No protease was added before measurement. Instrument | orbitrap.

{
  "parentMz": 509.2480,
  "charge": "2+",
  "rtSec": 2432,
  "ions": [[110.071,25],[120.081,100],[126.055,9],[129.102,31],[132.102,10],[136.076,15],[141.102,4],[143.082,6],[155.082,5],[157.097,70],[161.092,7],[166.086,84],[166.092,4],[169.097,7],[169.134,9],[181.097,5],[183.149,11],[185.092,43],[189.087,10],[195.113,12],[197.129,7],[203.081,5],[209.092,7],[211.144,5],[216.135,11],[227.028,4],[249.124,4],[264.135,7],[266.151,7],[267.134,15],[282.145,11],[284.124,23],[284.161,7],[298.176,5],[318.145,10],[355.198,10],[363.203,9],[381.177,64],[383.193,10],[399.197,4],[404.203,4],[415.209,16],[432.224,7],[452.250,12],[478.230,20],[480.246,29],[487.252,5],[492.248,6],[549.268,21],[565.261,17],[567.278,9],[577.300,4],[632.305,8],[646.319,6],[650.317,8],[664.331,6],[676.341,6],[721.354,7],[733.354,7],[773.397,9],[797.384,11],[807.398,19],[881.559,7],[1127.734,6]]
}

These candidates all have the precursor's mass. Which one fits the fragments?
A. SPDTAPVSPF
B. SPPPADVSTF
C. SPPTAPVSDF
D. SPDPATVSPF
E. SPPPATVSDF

Answer: B, SPPPADVSTF. b and y ions matched to peaks: 2 for A, 6 for B, 4 for C, 2 for D and 3 for E.

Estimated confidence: almost certain
Matched peaks:
y1 +F: 166.086
y2 +T: 267.134
b2 +SP: 185.092
b3 +P: 282.145
b6 +PAD: 565.261
b7 +V: 664.331
y2-H2O: 249.124
b3-H2O: 264.135
b5-H2O: 432.224
b7-H2O: 646.319
b8-H2O: 733.354
a2: 157.097
PA-CO internal: 141.102
ST-CO internal: 161.092
PA internal: 169.097
ST internal: 189.087
PP internal: 195.113
PPA internal: 266.151
PAD internal: 284.124
PPPA internal: 363.203
PPAD internal: 381.177
PADV internal: 383.193
PPPAD internal: 478.230
PPADV internal: 480.246
PPADVS internal: 567.278
PPPADV internal: 577.300
Imm-F: 120.081